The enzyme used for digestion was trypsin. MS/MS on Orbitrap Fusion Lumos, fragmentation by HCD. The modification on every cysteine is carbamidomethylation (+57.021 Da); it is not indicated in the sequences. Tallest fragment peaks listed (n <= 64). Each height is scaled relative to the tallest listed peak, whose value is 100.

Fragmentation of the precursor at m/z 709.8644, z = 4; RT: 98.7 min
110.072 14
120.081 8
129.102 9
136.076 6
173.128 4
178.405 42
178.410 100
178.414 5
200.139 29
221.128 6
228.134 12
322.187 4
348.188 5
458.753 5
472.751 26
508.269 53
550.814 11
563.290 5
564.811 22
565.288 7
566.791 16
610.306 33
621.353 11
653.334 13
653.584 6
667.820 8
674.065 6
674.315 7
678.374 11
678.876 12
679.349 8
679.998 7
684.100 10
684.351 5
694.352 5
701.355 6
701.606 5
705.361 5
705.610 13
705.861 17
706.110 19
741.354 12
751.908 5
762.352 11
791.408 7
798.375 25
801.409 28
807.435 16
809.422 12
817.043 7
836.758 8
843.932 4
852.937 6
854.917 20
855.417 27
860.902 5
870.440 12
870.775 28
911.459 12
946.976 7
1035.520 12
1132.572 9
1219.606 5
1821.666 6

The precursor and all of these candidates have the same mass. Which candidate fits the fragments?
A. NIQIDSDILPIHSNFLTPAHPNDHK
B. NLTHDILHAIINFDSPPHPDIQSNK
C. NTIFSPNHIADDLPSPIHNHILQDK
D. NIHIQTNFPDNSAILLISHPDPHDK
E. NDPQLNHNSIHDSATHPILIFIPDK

B (NLTHDILHAIINFDSPPHPDIQSNK).

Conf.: very strong, 99%
Annotation: 348.188 [y3], 801.409 [y7], 1035.520 [y9], 1132.572 [y10], 566.791 [y10(2+)], 1219.606 [y11], 610.306 [y11(2+)], 667.820 [y12(2+)], 741.354 [y13(2+)], 798.375 [y14(2+)], 854.917 [y15(2+)], 911.459 [y16(2+)], 946.976 [y17(2+)], 836.758 [y22(3+)], 870.440 [y23(3+)], 228.134 [b2], 694.352 [b6], 807.435 [b7], 472.751 [b8(2+)], 508.269 [b9(2+)], 564.811 [b10(2+)], 621.353 [b11(2+)], 678.374 [b12(2+)], 751.908 [b13(2+)], 809.422 [b14(2+)], 852.937 [b15(2+)], 679.349 [b18(3+)], 129.102 [y1-H2O], 843.932 [b15-H2O(2+)], 200.139 [a2], 705.361 [prec-H2O(4+)], 705.610 [prec-NH3(4+)], 322.187 [internal LHA], 110.072 [imm H], 120.081 [imm F], 678.876 [b12(2+) M+1], 705.861 [prec-NH3(4+) M+1], 706.110 [prec-NH3(4+) M+2], 855.417 [y15(2+) M+1], 870.775 [y23(3+) M+1]